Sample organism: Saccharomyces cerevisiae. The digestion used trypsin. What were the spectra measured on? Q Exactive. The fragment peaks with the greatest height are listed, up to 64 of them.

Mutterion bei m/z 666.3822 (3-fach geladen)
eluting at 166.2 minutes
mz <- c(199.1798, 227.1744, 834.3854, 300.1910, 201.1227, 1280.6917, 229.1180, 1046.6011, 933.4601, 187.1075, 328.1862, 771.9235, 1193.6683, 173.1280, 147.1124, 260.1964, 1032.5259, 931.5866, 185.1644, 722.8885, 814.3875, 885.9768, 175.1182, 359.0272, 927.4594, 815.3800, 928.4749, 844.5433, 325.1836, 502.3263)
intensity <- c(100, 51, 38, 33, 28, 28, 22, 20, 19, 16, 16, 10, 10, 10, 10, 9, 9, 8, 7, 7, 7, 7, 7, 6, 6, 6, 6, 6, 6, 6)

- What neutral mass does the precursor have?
  1996.125 Da, found by subtracting 1.00728 from the m/z and multiplying the difference by 3.

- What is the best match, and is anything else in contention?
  {"LLIDVYSFDSTLKEILK": "90%"}

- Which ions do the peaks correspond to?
  147.1124 [y1], 260.1964 [y2], 502.3263 [y4], 844.5433 [y7], 931.5866 [y8], 1046.6011 [y9], 1193.6683 [y10], 1280.6917 [y11], 771.9235 [y13 2+], 885.9768 [y15 2+], 227.1744 [b2], 199.1798 [a2], 201.1227 [int. ID-CO], 229.1180 [int. ID], 328.1862 [int. IDV]

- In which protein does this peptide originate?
  Inorganic phosphate transporter PHO86 (PHO86, P46956), residues 254 to 270.

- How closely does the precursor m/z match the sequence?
  theoretical_mz=666.3784; error=+5.8 ppm.

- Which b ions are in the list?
  b2.